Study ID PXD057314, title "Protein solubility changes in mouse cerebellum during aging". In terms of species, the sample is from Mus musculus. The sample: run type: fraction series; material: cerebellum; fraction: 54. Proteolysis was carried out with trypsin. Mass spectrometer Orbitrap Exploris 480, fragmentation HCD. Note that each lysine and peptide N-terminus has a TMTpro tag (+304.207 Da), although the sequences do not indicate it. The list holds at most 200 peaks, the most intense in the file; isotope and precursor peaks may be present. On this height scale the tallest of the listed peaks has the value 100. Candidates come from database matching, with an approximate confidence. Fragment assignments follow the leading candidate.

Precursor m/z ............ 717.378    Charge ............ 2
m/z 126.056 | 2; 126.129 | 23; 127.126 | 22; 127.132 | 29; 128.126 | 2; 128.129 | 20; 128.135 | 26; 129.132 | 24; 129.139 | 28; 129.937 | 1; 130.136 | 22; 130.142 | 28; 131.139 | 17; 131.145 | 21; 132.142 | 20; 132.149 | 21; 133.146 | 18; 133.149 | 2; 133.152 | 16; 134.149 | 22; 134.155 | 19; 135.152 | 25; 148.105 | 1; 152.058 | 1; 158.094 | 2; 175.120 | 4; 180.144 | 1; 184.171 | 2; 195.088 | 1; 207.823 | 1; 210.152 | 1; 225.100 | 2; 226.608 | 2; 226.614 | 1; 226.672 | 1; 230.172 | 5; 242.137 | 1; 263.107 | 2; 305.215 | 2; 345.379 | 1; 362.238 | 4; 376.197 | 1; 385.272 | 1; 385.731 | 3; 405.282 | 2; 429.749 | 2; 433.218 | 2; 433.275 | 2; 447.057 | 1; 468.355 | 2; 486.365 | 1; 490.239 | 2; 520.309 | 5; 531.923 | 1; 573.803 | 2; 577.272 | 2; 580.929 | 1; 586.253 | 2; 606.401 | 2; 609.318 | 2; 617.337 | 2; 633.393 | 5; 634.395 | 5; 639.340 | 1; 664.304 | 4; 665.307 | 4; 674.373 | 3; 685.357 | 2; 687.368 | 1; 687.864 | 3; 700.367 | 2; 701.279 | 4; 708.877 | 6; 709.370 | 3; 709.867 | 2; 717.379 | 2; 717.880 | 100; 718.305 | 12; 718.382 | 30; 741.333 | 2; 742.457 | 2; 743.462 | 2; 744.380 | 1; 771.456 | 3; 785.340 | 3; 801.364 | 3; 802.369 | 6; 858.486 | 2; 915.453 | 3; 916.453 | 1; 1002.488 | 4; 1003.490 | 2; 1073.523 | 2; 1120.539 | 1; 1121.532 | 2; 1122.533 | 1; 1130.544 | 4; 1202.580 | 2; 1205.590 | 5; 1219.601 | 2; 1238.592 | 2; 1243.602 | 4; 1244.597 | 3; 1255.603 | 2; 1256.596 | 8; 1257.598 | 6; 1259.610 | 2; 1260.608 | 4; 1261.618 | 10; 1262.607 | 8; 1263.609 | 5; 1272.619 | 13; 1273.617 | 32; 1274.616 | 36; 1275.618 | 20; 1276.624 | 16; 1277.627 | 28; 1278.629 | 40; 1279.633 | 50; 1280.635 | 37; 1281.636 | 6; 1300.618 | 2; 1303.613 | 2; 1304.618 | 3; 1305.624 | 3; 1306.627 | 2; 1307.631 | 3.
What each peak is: {"126.13": "tag reporter", "127.13": "tag reporter", "127.13": "tag reporter", "128.13": "tag reporter", "128.13": "tag reporter", "128.14": "tag reporter", "129.13": "tag reporter", "129.14": "tag reporter", "130.14": "tag reporter", "130.14": "tag reporter", "131.14": "tag reporter", "131.15": "tag reporter", "132.14": "tag reporter", "132.15": "tag reporter", "133.15": "tag reporter", "133.15": "tag reporter", "133.15": "tag reporter", "134.15": "tag reporter", "134.16": "tag reporter", "135.15": "tag reporter", "158.09": "y1-NH3", "175.12": "y1", "305.22": "tag ion", "362.24": "b1", "376.20": "y4", "405.28": "a2", "433.22": "y5", "433.28": "b2", "490.24": "y6", "520.31": "b3", "577.27": "y7", "633.39": "b4", "664.30": "y8", "717.38": "prec^2", "801.36": "y9"}
Potential peptides:
1. GASLHSSGGSGGR - 90%
PTMs: only the fixed ones | Calculated monoisotopic mass: 1432.7343 Da | Bonds covered: 10 of 12 | Protein match: Transmembrane and coiled-coil domains protein 2 (Tmcc2, Q80W04) | Stretches of unproven order: S10-G12